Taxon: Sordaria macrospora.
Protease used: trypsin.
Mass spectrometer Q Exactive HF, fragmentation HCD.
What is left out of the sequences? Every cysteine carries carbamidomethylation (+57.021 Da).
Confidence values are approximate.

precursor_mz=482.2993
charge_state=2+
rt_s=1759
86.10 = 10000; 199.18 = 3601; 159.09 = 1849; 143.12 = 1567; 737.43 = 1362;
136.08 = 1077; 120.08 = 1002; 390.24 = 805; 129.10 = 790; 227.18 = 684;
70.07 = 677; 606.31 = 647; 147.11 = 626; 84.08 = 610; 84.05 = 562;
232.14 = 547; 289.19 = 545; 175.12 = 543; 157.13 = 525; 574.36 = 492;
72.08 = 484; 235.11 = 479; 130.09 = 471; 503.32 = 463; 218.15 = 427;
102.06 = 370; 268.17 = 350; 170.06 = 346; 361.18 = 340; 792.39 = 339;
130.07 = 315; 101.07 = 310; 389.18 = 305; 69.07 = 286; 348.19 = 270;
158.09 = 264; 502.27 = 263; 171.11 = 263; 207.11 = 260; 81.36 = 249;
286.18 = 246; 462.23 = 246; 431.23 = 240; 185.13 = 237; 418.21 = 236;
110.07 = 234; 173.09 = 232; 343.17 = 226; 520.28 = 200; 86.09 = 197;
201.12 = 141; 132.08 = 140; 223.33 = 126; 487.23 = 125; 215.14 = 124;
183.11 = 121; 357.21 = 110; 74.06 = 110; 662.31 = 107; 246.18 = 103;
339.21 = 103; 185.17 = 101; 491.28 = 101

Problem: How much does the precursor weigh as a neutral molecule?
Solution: (m/z − 1.00728) × 2 = 962.584 Da.

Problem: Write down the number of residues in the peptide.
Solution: 9 residues.

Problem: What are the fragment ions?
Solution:
147.11 → y(1)+
218.15 → y(2)+
289.19 → y(3)+
503.32 → y(5)+
737.43 → y(7)+
227.18 → b(2)+
390.24 → b(3)+
574.36 → b(5)+
129.10 → y(1)-H2O+
130.09 → y(1)-NH3+
201.12 → y(2)-NH3+
199.18 → a(2)+
157.13 → int AL-CO
173.09 → int TA
185.13 → int AL
207.11 → int YA-CO
215.14 → int LT
235.11 → int YA
268.17 → int ALT-H2O
286.18 → int ALT
348.19 → int IYA
357.21 → int ALTA
74.06 → imm. T
84.08 → imm. K-NH3
86.10 → imm. L/I
136.08 → imm. Y

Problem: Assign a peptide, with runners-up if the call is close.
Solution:
* IIYALTAAK (99%)

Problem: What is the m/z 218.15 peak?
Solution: Peak m/z 218.15 -> y(2)+: the last 2 residues (AK), charge 1+.

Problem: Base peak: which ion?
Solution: What appears at m/z 86.10 is imm. L/I, namely the immonium ion of leucine or isoleucine.

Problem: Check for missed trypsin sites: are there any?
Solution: No site was missed.